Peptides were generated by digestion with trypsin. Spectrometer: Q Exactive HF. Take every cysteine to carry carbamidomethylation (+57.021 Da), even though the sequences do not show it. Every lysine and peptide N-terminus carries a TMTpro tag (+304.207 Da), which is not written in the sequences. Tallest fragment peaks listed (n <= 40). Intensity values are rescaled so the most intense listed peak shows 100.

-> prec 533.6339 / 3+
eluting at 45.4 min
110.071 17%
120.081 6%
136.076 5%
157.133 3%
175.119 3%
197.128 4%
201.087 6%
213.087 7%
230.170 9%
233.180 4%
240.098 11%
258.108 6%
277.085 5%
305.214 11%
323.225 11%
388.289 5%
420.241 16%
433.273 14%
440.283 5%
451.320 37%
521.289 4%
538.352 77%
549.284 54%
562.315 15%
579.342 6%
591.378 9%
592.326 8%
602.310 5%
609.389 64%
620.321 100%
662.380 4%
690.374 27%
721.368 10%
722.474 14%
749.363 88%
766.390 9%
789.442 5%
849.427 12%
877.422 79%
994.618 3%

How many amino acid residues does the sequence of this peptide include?
A total of 9 residues.

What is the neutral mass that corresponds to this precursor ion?
1597.880 Da. Working: subtract the proton mass 1.00728 from the m/z, then multiply by 3.

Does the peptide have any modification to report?
No, nothing to report.

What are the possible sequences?
DEAEQLASK
Confidence: almost certain, 99%

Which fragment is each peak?
451.320	y1+
538.352	y2+
609.389	y3+
722.474	y4+
420.241	b1+
549.284	b2+
620.321	b3+
749.363	b4+
877.422	b5+
591.378	y3-H2O+
602.310	b3-H2O+
521.289	a2+
592.326	a3+
721.368	a4+
849.427	a5+
201.087	int EA
240.098	int EQ-H2O
258.108	int EQ
305.214	tag ion